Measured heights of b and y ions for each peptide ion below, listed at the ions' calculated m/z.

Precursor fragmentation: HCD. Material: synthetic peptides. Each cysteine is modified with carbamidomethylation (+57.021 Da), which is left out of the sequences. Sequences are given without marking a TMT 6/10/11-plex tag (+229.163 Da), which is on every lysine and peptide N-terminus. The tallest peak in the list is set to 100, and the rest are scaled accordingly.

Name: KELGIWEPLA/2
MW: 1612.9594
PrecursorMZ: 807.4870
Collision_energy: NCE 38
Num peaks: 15
203.139 27 y2
300.192 64 y3
429.234 2 y4
500.334 90 b5^2
587.428 16 b1
593.373 63 b6^2
657.895 100 b7^2
706.421 28 b8^2
716.471 17 b2
762.963 2 b9^2
829.555 12 b3
886.576 42 b4
999.660 46 b5
1185.740 19 b6
1314.782 24 b7

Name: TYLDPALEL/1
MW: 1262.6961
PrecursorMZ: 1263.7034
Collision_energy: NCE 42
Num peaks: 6
331.218 100 b1
494.281 63 b2
607.365 17 b3
722.392 45 b4
819.445 3 b5
890.482 2 b6

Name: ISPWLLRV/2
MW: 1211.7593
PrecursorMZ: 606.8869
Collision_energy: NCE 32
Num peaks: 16
118.086 3 y1
274.187 13 y2
343.254 100 b1
343.721 2 y5^2
387.271 7 y3
392.247 2 y6^2
430.286 58 b2
500.355 5 y4
527.339 3 b3
548.347 95 b7^2
686.435 5 y5
713.418 46 b4
783.488 25 y6
826.502 45 b5
870.520 47 y7
939.586 15 b6

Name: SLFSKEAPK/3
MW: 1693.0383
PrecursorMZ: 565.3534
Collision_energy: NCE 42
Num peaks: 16
317.202 61 b1
376.276 33 y1
430.286 36 b2
473.328 100 y2
511.326 7 b5^2
515.837 4 y5^2
544.366 36 y3
575.847 25 b6^2
577.355 25 b3
611.366 13 b7^2
632.887 8 y7^2
664.387 10 b4
673.408 15 y4
689.429 3 y8^2
1150.687 3 b6
1221.724 5 b7

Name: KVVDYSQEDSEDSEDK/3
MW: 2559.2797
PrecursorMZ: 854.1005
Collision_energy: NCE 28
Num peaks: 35
294.218 3 b1^2
343.752 5 b2^2
376.276 38 y1
393.286 14 b3^2
450.800 100 b4^2
491.303 19 y2
532.331 15 b5^2
575.847 18 b6^2
587.428 2 b1
620.345 11 y3
639.877 29 b7^2
641.778 2 y9^2
686.497 1 b2
704.398 46 b8^2
705.807 3 y10^2
707.377 32 y4
749.323 1 y11^2
761.911 71 b9^2
785.565 3 b3
805.427 23 b10^2
822.404 26 y5
869.949 28 b11^2
900.592 5 b4
927.462 30 b12^2
951.447 8 y6
970.978 6 b13^2
1035.499 5 b14^2
1038.479 17 y7
1063.655 2 b5
1093.013 11 b15^2
1150.687 3 b6
1153.506 10 y8
1278.746 1 b7
1282.548 4 y9
1660.702 1 y12